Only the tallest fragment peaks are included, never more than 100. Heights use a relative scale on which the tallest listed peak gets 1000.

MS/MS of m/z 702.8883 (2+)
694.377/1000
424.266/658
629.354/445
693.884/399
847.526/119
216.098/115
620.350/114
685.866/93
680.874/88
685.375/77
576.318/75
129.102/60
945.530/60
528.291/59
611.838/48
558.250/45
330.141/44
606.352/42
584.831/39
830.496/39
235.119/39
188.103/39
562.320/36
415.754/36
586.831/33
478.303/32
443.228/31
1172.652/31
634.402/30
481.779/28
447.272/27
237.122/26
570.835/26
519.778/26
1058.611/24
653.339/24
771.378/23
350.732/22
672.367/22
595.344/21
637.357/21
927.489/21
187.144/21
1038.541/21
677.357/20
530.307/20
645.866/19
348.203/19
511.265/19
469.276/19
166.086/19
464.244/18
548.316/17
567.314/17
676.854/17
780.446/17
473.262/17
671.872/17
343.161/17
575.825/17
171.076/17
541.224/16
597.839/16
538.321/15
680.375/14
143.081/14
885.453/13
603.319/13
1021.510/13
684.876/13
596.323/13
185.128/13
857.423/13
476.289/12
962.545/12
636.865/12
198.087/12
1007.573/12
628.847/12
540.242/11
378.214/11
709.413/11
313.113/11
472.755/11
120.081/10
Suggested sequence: NTNIDGRRKIAF, 0.99
Modifications: none
Molecular formula: C60H101N21O18
Calculated monoisotopic mass: 1403.7633 Da
Error: -0.9 ppm
Intensity explained: 71%
Residues whose order the peaks leave open: G6-R7
Peak labels:
ion	m/z
imm. F	120.081
y1	166.086
internal-IA	185.128
a2	188.103
b2-H2O	198.087
b2	216.098
y2	237.122
b3-NH3	313.113
b3	330.141
internal-NID	343.161
y7-NH3++	415.754
y7++	424.266
b4	443.228
b8++	464.244
y8-NH3++	473.262
y4	478.303
y8++	481.779
b9-NH3++	519.778
b9++	528.291
y9++	538.321
b5-H2O	540.242
b5-NH3	541.224
b5	558.250
b10-H2O++	575.825
b10-NH3++	576.318
b10++	584.831
y10-NH3++	586.831
y10++	595.344
b11-NH3++	611.838
b11++	620.350
y5	634.402
y11-H2O++	636.865
y11-NH3++	637.357
y11++	645.866
prec-H2O++	693.884
prec-NH3++	694.377
b7	771.378
y7-NH3	830.496
y7	847.526
y8-NH3	945.530
y8	962.545
b9-NH3	1038.541
y9-NH3	1058.611
y10-NH3	1172.652

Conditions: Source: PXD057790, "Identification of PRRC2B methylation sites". Material from Homo sapiens was analysed. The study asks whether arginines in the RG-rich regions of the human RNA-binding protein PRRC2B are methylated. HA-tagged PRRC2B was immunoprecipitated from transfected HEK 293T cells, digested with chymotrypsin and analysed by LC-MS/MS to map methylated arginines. Recorded for this sample: strain: HEK 293T; extract: chymotrypsin digest. Digestion: chymotrypsin. Instrument and fragmentation method: Q Exactive, HCD.